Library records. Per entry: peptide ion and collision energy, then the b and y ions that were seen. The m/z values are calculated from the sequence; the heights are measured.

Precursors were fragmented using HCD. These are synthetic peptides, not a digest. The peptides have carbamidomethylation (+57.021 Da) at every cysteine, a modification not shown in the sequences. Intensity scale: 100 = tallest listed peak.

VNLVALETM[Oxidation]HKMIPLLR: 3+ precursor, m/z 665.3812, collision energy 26
175.119,"5" = y_1
214.119,"40" = b_2
327.203,"31" = b_3
426.271,"6" = b_4
497.308,"3" = b_5
498.340,"4" = y_4
628.354,"6" = y_10^2
692.876,"10" = y_11^2
749.418,"23" = y_12^2
784.936,"100" = y_13^2
834.470,"65" = y_14^2
891.012,"42" = y_15^2
948.034,"11" = y_16^2

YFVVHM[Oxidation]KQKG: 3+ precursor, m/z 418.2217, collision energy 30
204.134,"44" = y_2
304.165,"3" = y_5^2
311.139,"23" = b_2
332.193,"14" = y_3
372.695,"87" = y_6^2
410.207,"4" = b_3
422.229,"70" = y_7^2
460.288,"21" = y_4
471.763,"100" = y_8^2
545.297,"87" = y_9^2
607.323,"25" = y_5
744.382,"43" = y_6
843.451,"23" = y_7

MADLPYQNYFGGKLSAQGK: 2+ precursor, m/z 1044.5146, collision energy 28
147.113,"1" = y_1
203.085,"4" = b_2
204.134,"11" = y_2
318.112,"61" = b_3
332.193,"7" = y_3
431.196,"12" = b_4
490.262,"14" = y_5
528.249,"5" = b_5
603.346,"10" = y_6
691.312,"3" = b_6
699.362,"3" = y_13^2
731.441,"3" = y_7
780.894,"1" = y_14^2
788.462,"6" = y_8
819.371,"4" = b_7
829.420,"100" = y_15^2
845.484,"20" = y_9
885.962,"35" = y_16^2
933.413,"3" = b_8
943.476,"10" = y_17^2
978.994,"3" = y_18^2
992.552,"19" = y_10
1096.477,"3" = b_9
1155.616,"11" = y_11
1243.545,"1" = b_10
1269.659,"17" = y_12
1397.717,"7" = y_13
1560.781,"4" = y_14
1657.833,"16" = y_15

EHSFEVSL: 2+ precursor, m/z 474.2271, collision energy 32
110.071,"20" = Imm-H
132.102,"87" = y_1
219.134,"100" = y_2
267.109,"63" = b_2
354.141,"38" = b_3
501.209,"19" = b_4
630.252,"82" = b_5
729.320,"41" = b_6

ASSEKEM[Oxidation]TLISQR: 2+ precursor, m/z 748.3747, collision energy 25
175.119,"19" = y_1
303.178,"12" = y_2
375.151,"19" = b_4
390.210,"100" = y_3
503.246,"12" = b_5
503.294,"38" = y_4
561.303,"56" = y_9^2
616.378,"19" = y_5
625.824,"25" = y_10^2
632.289,"25" = b_6
669.340,"56" = y_11^2
712.856,"25" = y_12^2
717.425,"31" = y_6
779.324,"12" = b_7
864.461,"38" = y_7
993.503,"56" = y_8
1106.540,"56" = b_10
1121.598,"19" = y_9